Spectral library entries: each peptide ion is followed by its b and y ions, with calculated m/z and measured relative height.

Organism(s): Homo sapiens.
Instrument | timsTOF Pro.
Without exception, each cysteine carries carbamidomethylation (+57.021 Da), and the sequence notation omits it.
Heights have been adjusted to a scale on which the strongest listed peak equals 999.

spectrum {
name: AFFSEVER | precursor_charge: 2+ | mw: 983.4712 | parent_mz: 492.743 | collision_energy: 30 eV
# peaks
219.113; 200 = b2
304.162; 201 = y2
403.230; 233 = y3
532.273; 216 = y4
619.305; 999 = y5
766.373; 717 = y6
913.441; 108 = y7
}

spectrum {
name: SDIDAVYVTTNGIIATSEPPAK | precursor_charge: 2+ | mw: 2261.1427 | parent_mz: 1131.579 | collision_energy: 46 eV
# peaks
412.255; 797 = y4
502.214; 500 = b5
601.283; 493 = b6
729.378; 386 = y7
764.346; 398 = b7
800.415; 999 = y8
863.415; 468 = b8
913.499; 424 = y9
1026.583; 360 = y10
1298.695; 310 = y13
1399.743; 525 = y14
}

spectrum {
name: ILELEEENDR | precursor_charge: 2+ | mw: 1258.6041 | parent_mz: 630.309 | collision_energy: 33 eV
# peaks
356.218; 492 = b3
404.189; 571 = y3
533.231; 999 = y4
662.274; 557 = y5
791.317; 899 = y6
904.401; 407 = y7
1033.443; 485 = y8
1085.500; 285 = b9
1146.527; 400 = y9
}

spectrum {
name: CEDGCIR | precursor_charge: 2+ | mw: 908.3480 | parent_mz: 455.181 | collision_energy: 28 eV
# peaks
405.107; 158 = b3
448.234; 469 = y3
505.255; 999 = y4
620.282; 445 = y5
749.325; 412 = y6
}

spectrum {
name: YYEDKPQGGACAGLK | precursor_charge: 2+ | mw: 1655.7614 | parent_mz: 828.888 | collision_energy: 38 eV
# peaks
327.134; 799 = b2
456.177; 368 = b3
548.286; 999 = y5
571.203; 647 = b4
676.345; 551 = y7
699.298; 543 = b5
733.366; 448 = y8
861.425; 639 = y9
958.477; 751 = y10
1086.572; 456 = y11
1201.599; 376 = y12
1269.521; 360 = b11
}

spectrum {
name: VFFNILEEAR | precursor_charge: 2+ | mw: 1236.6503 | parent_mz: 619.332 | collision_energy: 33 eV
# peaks
247.144; 703 = b2
375.199; 710 = y3
394.213; 392 = b3
504.241; 814 = y4
508.255; 562 = b4
617.325; 821 = y5
621.340; 599 = b5
730.409; 733 = y6
844.452; 533 = y7
991.521; 999 = y8
992.509; 466 = b8
1138.589; 444 = y9
}

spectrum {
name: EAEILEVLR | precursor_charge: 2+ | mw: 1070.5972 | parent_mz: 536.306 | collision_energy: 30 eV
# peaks
387.271; 327 = y3
516.314; 555 = y4
629.398; 999 = y5
742.482; 206 = y6
871.525; 209 = y7
942.562; 171 = y8
}

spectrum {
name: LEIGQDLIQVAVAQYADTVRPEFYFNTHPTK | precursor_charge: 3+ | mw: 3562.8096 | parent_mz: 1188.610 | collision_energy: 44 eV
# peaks
356.218; 999 = b3
541.298; 942 = b5
656.325; 781 = b6
769.409; 644 = b7
868.941; 161 = y14^2
882.493; 846 = b8
1109.620; 475 = b10
1143.053; 475 = y19^2
}